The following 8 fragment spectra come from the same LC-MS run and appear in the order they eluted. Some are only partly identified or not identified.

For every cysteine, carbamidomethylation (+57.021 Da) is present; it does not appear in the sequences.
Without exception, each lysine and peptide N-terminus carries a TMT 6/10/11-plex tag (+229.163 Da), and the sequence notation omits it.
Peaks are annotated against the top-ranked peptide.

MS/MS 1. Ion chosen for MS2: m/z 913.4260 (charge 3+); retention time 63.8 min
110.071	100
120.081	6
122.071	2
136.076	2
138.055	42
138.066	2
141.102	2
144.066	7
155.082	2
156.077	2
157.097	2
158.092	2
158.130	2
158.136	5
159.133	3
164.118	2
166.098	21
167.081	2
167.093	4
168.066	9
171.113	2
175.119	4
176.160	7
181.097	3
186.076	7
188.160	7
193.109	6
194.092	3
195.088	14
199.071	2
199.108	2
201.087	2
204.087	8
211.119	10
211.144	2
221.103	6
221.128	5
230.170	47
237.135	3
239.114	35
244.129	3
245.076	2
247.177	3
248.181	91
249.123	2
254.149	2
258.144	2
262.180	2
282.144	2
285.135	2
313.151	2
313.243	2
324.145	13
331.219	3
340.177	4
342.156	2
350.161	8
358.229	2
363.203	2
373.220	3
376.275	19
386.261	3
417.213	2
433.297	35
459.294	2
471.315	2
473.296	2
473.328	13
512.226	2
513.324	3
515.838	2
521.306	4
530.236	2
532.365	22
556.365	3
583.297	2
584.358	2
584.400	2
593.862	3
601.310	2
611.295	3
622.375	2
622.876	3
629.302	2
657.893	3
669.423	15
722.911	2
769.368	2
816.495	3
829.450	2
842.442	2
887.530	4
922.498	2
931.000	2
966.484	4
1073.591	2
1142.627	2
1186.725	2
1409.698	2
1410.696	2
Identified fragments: y1 +K at 376.275 | y2 +G at 433.297 | y3 +V at 532.365 | y4 +H at 669.423 | y5 +F at 816.495 | y6 +A at 887.530 | y8 +GE at 1073.591 | b2-H2O at 530.236 | int SGV at 244.129 | int VAS at 258.144 | imm. H at 110.071 | imm. F at 120.081 | cleaved tag at 230.170
Sequence: HT[+79.9663]FSGVASVESSS[+79.9663]GEAFHVGK (prob. 15%); HTFS[+79.9663]GVASVESSS[+79.9663]GEAFHVGK (prob. 10%); HT[+79.9663]FS[+79.9663]GVASVESSSGEAFHVGK (prob. 10%); HT[+79.9663]FSGVASVES[+79.9663]SSGEAFHVGK (prob. 10%); another sequence or form (prob. 55%)
Same sequence; the site is what is uncertain.

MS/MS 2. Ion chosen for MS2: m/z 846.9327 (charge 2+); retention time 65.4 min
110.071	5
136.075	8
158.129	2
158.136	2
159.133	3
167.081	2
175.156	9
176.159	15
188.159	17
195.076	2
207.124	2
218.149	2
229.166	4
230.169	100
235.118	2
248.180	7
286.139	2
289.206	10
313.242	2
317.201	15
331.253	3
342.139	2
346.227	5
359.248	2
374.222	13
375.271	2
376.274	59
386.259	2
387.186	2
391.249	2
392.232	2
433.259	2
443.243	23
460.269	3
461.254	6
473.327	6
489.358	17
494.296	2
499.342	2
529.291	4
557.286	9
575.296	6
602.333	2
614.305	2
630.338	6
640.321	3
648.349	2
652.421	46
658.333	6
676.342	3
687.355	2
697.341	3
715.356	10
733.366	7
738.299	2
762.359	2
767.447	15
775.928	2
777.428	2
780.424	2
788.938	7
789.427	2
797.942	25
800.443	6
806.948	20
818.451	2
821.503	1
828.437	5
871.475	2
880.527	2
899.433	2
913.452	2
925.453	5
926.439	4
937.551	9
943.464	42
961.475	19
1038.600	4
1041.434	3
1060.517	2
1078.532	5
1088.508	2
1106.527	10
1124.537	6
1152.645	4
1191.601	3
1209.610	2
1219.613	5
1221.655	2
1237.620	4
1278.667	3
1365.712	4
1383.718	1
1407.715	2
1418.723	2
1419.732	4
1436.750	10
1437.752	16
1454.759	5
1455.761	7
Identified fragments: y1 +K at 376.274 | y2 +I at 489.358 | y3 +Y at 652.421 | y4 +D at 767.447 | y5 +L at 880.527 | y6 +G at 937.551 | y7 +T at 1038.600 | y8 +N at 1152.645 | b1 +S at 317.201 | b2 +G at 374.222 | b8 at 1041.434 | y1-NH3 at 359.248 | y9-H3PO4 at 1221.655 | b3-H3PO4 at 443.243 | b4-H3PO4 at 557.286 | b5-H3PO4 at 658.333 | b5-H2O at 738.299 | b6-H3PO4 at 715.356 | b7-H3PO4 at 828.437 | b8-H3PO4 at 943.464 | b9-H3PO4 at 1106.527 | b10-H3PO4 at 1219.613 | a1 at 289.206 | a2 at 346.227 | parent-H3PO4 2+ at 797.942 | int GLD at 286.139 | int TGLD at 387.186 | imm. Y at 136.075 | cleaved tag at 230.169
Sequence: SGS[+79.9663]NTGLDYIK (prob. 75%); SGSNT[+79.9663]GLDYIK (prob. 25%)
Same sequence; the site is what is uncertain.
From protein: Histamine H1 receptor (HRH1, P35367)
Species: Homo sapiens

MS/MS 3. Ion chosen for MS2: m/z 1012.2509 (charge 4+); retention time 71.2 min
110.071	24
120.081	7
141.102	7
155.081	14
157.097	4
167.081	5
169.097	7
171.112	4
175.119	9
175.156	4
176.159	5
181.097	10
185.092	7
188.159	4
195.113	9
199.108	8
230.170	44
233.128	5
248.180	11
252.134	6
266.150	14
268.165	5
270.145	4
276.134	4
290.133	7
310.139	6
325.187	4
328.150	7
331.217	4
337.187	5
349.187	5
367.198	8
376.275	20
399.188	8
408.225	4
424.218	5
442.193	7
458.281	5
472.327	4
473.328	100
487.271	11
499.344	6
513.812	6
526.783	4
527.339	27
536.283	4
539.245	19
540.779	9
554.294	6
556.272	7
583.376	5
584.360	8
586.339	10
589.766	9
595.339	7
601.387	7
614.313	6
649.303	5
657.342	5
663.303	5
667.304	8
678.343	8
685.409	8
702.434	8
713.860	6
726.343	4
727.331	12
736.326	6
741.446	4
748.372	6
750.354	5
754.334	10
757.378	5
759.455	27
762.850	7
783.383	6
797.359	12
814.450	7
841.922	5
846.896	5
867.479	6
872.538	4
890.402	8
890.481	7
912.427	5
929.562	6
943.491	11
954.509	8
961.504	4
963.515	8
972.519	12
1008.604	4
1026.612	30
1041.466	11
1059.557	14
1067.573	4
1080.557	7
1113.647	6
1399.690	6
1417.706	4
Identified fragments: y1 +K at 376.275 | y2 +P at 473.328 | y3 +Q at 601.387 | y4 +T at 702.434 | y5 +G at 759.455 | y6 +L at 872.538 | y7 +G at 929.562 | y8 +P at 1026.612 | y8 2+ at 513.812 | y9 +S at 1113.647 | y16 2+ at 890.481 | y18 2+ +AA at 961.504 | b1 +T at 331.217 | b5 at 783.383 | b6 +E at 912.427 | b7 +E at 1041.466 | b8 2+ +H at 589.766 | b9 2+ +F at 663.303 | b10 2+ +Q at 727.331 | b11 2+ +A at 762.850 | y3-H2O at 583.376 | y3-NH3 at 584.360 | y5-H2O at 741.446 | y8-H2O at 1008.604 | b3-H3PO4 at 487.271 | b4-H3PO4 at 586.339 | b5-H3PO4 at 685.409 | b6-H3PO4 at 814.450 | b7-H3PO4 at 943.491 | b8-H3PO4 at 1080.557 | b8-H3PO4 2+ at 540.779 | b9-H3PO4 2+ at 614.313 | b10-H3PO4 2+ at 678.343 | b11-H3PO4 2+ at 713.860 | b11-NH3 2+ at 754.334 | b12-H3PO4 2+ at 757.378 | b12-H2O 2+ at 797.359 | b13-H2O 2+ at 846.896 | int AP-CO at 141.102 | int PG at 155.081 | int SP-CO at 157.097 | int SP-H2O at 167.081 | int AP at 169.097 | int GL at 171.112 | int PT-H2O at 181.097 | int SP at 185.092 | int PP at 195.113 | int PT at 199.108 | int PAT-H2O at 252.134 | int APP at 266.150 | int PGL at 268.165 | int PAT at 270.145 | int FQ at 276.134 | int PTE-H2O at 310.139 | int PGLG at 325.187 | int PTE at 328.150 | int AAPP at 337.187 | int PPAT at 367.198 | int PTEA at 399.188 | int PPATG at 424.218 | int PATGD at 442.193 | int PPATGD at 539.245 | int PGLGTQ at 554.294 | imm. H at 110.071 | imm. F at 120.081 | cleaved tag at 230.170
Sequence: TSS[+79.9663]VVEEHFQASVSPTEAAPPATGDQSPGLGTQPK (prob. 50%); TS[+79.9663]SVVEEHFQASVSPTEAAPPATGDQSPGLGTQPK (prob. 45%)
Same sequence; the site is what is uncertain.
From protein: Zinc finger ZZ-type and EF-hand domain-containing protein 1 (ZZEF1, O43149)
Species: Homo sapiens

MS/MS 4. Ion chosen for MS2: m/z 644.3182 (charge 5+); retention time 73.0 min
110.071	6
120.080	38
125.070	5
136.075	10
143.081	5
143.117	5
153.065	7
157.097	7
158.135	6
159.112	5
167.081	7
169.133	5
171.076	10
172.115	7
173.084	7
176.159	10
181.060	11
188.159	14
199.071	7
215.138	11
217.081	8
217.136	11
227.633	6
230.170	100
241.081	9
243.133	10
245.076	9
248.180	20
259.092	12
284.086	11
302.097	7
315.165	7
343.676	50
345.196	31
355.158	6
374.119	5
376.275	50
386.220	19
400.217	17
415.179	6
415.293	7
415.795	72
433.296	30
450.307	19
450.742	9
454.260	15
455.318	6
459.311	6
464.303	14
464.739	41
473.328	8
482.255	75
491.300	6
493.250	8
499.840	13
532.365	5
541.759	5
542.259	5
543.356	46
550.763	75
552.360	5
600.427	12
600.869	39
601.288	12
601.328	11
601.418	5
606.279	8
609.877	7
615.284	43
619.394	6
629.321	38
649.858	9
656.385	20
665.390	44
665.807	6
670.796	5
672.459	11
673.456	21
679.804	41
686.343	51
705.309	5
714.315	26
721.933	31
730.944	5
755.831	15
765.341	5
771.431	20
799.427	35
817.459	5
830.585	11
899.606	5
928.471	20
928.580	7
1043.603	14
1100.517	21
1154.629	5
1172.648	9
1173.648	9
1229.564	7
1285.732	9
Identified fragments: y1 +K at 376.275 | y3 +PK at 830.585 | y3 2+ at 415.795 | y7 2+ at 649.858 | b1 +D at 345.196 | b2 +H at 482.255 | b3 +F at 629.321 | b3 2+ at 315.165 | b4 +G at 686.343 | b4 2+ at 343.676 | b5 +L at 799.427 | b5 2+ at 400.217 | b6 +E at 928.471 | b6 2+ at 464.739 | b7 2+ +G at 493.250 | b8 +D at 1100.517 | b8 2+ at 550.763 | b9 +E at 1229.564 | b9 2+ at 615.284 | b10 2+ +E at 679.804 | y4-H3PO4 at 899.606 | y4-H3PO4 2+ at 450.307 | y5-H3PO4 2+ at 499.840 | y6-H3PO4 2+ at 543.356 | y7-H3PO4 2+ at 600.869 | y8-H3PO4 2+ at 665.390 | y9-H3PO4 2+ at 721.933 | b8-H2O 2+ at 541.759 | b9-H2O 2+ at 606.279 | b10-H2O 2+ at 670.796 | b11-H2O 2+ at 714.315 | a2 at 454.260 | a3 at 601.328 | a5 at 771.431 | int ES-H2O at 199.071 | int LE-CO at 215.138 | int ES at 217.081 | int EE-H2O at 241.081 | int LE at 243.133 | int DE at 245.076 | int EE at 259.092 | int EGD-H2O at 284.086 | int EGD at 302.097 | int DEE at 374.119 | int LEGD at 415.179 | int PK at 455.318 | imm. H at 110.071 | imm. F at 120.080 | cleaved tag at 230.170 | b8-H2O 2+ M+1 at 542.259
Sequence: DHFGLEGDEESTMLEDSVS[+79.9663]PKK (prob. 99%)
From protein: Talin-1 (TLN1, Q9Y490)
Species: Homo sapiens
Residues whose order the peaks leave open: S11-E15, D16-S19, P20-K21

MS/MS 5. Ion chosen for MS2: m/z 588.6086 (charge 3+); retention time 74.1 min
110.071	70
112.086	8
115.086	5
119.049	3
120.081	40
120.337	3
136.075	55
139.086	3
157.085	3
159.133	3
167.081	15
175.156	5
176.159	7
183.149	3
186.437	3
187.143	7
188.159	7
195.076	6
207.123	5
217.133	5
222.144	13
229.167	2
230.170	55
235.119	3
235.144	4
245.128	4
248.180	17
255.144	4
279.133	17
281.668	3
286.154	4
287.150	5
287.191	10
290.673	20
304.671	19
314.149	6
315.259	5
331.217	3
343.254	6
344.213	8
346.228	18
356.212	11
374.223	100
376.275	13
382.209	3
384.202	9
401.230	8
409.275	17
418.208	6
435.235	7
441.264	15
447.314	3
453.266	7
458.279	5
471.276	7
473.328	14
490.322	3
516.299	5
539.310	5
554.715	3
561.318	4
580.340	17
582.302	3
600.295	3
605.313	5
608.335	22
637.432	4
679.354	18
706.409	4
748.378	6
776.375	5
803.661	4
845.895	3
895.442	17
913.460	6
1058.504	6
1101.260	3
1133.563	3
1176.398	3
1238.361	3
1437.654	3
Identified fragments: y2 +PY at 279.133 | y3 +R at 435.235 | y4 +F at 582.302 | y5 +P at 679.354 | b1 +G at 287.191 | b2 +S at 374.223 | b3 +P at 471.276 | b4 +H at 608.335 | b4 2+ at 304.671 | y3-NH3 at 418.208 | y6-H3PO4 at 748.378 | y7-H3PO4 at 895.442 | y8-H3PO4 at 1058.504 | b2-H2O at 356.212 | b3-H2O at 453.266 | a2 at 346.228 | a4 at 580.340 | int PH-CO at 207.123 | int PF-CO at 217.133 | int PH at 235.119 | int PF at 245.128 | int PFR at 401.230 | imm. H at 110.071 | imm. R-NH3 at 112.086 | imm. F at 120.081 | imm. Y at 136.075 | cleaved tag at 230.170
Sequence: GSPHYFS[+79.9663]PFRPY (prob. 98%)
From protein: Serine/arginine-rich splicing factor 9 (SRSF9, Q13242)
Species: Homo sapiens
Residues whose order the peaks leave open: Y5-S7, P11-Y12

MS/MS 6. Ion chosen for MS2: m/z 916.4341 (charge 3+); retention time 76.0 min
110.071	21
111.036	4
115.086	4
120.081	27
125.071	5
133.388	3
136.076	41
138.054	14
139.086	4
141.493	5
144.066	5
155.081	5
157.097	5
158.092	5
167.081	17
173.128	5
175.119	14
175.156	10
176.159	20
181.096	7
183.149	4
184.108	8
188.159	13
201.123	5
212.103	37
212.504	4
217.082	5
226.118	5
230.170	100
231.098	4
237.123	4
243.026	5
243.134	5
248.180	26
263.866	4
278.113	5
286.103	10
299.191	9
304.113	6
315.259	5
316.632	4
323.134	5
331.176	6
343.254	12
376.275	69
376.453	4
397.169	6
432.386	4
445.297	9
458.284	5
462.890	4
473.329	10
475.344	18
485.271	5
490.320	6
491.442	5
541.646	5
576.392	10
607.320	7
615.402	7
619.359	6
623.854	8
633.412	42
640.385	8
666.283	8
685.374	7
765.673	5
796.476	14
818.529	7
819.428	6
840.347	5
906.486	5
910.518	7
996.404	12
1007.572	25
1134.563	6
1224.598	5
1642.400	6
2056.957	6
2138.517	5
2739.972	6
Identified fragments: y1 +K at 376.275 | y2 +V at 475.344 | y3 +T at 576.392 | y4 +G at 633.412 | y5 +Y at 796.476 | y6 +N at 910.518 | y7 +P at 1007.572 | b1 +S[+79.9663] at 397.169 | y4-H2O at 615.402 | b2-H3PO4 at 485.271 | b3-H2O at 666.283 | b5-H2O at 840.347 | b9-H3PO4 at 1134.563 | int SDT-H2O at 286.103 | int SDT at 304.113 | imm. Y at 136.076 | cleaved tag at 230.170
Sequence: S[+79.9663]WTSSSSLSDTYEPNYGTVK (prob. 95%)
From protein: Rap guanine nucleotide exchange factor 6 (RAPGEF6, Q8TEU7)
Species: Homo sapiens
Residues whose order the peaks leave open: W2-E13

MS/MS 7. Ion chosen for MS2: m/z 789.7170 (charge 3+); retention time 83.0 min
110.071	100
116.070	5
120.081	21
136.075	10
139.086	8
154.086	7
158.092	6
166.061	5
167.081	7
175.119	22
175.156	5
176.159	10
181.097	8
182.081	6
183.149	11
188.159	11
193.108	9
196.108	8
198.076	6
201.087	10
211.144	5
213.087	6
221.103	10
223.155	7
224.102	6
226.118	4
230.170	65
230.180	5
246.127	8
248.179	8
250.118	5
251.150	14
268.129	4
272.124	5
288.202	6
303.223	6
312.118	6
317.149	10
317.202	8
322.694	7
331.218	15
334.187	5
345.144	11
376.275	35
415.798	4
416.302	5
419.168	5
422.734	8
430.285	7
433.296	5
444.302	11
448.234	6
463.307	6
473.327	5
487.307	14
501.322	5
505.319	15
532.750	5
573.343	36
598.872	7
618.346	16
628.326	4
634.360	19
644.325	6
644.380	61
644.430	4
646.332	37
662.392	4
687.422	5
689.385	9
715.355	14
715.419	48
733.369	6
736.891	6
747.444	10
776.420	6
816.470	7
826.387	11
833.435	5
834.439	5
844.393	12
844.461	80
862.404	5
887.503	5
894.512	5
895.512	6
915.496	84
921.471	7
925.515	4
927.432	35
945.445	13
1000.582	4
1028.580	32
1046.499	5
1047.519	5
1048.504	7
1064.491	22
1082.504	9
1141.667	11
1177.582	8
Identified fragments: y1 +R at 175.119 | y2 +L at 288.202 | y3 +C at 448.234 | y5 +PT at 646.332 | b1 +T at 331.218 | b2 +I at 444.302 | b3 +E at 573.343 | b4 +A at 644.380 | b5 +A at 715.419 | b6 +E at 844.461 | b7 +A at 915.496 | b8 +L at 1028.580 | b9 +L at 1141.667 | y1-NH3 at 158.092 | y5-H2O at 628.326 | y6-H3PO4 at 715.355 | y7-H3PO4 at 844.393 | a1 at 303.223 | a2 at 416.302 | a5 at 687.422 | a6 at 816.470 | a7 at 887.503 | a8 at 1000.582 | int EA at 201.087 | int LH-CO at 223.155 | int LH at 251.150 | int EAA at 272.124 | imm. H at 110.071 | cleaved tag at 230.170
Sequence: TIEAAEALLHM[+15.9949]ES[+79.9663]PTCLR (prob. 99%)
From protein: ETS-related transcription factor Elf-2 (ELF2, Q15723)
Species: Homo sapiens
Residues whose order the peaks leave open: H10-S13, P14-T15

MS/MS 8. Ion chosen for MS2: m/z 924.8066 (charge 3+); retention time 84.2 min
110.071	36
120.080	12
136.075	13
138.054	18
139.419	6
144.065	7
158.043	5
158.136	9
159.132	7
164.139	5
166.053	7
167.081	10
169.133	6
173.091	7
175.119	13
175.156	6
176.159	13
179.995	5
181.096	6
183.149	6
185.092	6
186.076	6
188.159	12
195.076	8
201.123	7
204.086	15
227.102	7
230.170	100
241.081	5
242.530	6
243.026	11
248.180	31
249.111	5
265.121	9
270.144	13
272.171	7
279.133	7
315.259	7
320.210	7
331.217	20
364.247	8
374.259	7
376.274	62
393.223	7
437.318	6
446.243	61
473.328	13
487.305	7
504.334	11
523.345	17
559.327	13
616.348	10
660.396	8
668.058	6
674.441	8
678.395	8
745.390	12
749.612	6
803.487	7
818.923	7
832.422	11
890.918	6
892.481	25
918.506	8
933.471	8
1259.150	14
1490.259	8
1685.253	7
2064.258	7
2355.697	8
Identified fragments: y1 +K at 376.274 | y2 +Q at 504.334 | y4 +GI at 674.441 | y5 +E at 803.487 | y6 +D at 918.506 | b1 +T at 331.217 | b2 +D at 446.243 | b3 +L at 559.327 | b4 +G at 616.348 | b5 +E at 745.390 | b6 +S at 832.422 | b7 +T at 933.471 | y2-NH3 at 487.305 | y10-H3PO4 2+ at 678.395 | cleaved tag at 230.170
Sequence: TDLGESTASLDS[+79.9663]IVRDEGIQK (prob. 80%); TDLGESTAS[+79.9663]LDSIVRDEGIQK (prob. 15%)
Same sequence; the site is what is uncertain.
From protein: Cadherin EGF LAG seven-pass G-type receptor 1 (CELSR1, Q9NYQ6)
Species: Homo sapiens

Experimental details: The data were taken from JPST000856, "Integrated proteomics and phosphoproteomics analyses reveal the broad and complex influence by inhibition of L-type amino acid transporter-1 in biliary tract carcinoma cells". The sample was prepared from Homo sapiens. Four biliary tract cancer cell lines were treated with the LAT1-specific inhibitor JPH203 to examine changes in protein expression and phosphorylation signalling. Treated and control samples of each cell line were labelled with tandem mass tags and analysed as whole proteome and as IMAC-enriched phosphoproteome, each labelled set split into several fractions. Experimental condition: strain: KKU-100; material: biliary tract cancer cells; extract: IMAC phosphopeptide enrichment. Proteins were digested with trypsin. These spectra were measured on Q Exactive.